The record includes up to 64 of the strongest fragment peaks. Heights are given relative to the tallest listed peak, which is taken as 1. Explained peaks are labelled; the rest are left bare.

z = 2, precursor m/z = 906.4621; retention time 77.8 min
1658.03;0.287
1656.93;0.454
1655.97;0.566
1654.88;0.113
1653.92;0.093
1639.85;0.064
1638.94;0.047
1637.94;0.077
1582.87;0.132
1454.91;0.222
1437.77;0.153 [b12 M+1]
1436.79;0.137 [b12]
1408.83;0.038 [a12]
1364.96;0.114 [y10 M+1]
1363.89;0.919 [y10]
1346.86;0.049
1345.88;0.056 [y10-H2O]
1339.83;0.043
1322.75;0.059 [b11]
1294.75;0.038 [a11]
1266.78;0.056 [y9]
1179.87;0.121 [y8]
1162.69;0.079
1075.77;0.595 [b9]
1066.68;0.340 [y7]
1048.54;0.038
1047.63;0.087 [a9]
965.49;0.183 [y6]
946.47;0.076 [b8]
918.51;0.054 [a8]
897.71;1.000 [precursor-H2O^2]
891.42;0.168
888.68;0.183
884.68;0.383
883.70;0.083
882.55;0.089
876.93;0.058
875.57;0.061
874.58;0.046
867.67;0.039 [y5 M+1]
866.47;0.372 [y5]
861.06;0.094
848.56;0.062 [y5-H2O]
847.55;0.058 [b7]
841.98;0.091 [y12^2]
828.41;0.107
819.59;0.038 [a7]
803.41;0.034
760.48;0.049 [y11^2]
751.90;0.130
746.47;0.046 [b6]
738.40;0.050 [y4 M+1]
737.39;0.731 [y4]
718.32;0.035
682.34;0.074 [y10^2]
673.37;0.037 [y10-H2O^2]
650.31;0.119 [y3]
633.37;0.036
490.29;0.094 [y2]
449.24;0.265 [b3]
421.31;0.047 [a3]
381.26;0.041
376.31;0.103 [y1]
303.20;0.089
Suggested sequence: (ac)-SYRPSLTVESC(cam)NK(tmt), firm, 99%
Formula: C74[13C]4H127N20[15N]O26S
Monoisotopic mass: 1810.9086 Da
Precursor mass error: +0.6 ppm
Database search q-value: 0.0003
Protein's organism: Paratrimastix pyriformis
Neutral mass: 1810.910 Da
Order taken from the database: none

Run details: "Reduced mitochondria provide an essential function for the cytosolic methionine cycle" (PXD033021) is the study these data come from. The specimen is from Paratrimastix pyriformis. Sample conditions: material: cells; tmt channels: differential centrifugation subcellular fractions (LOPIT). Digestion: trypsin. The spectra come from Orbitrap Fusion, and fragmentation was by CID. Fragments were measured at unit resolution, so match them within 0.5 m/z.